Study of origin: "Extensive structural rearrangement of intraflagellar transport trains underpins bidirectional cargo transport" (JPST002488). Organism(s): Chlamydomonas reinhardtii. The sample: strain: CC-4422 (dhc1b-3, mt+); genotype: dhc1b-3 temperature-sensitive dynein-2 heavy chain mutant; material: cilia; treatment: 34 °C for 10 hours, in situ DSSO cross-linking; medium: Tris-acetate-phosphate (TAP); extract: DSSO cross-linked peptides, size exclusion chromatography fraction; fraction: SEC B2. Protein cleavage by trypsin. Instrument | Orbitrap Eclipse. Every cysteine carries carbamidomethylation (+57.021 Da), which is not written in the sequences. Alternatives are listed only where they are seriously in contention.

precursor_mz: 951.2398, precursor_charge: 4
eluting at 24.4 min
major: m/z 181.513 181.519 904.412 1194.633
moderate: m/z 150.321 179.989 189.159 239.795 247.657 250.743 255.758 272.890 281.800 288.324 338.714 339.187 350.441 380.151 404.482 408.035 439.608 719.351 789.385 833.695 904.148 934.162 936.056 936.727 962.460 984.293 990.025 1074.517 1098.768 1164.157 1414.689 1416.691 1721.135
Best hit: GRTLEEEFPPLPGSKPVAAPATAAPATAAVDAGGDTGGVR
Reliability: 60%
Measured neutral mass: 3800.930 Da
Ion assignments:
789.385  y9
904.412  y10
1074.517  y12
1414.689  y16
962.460  b8
1194.633  b24++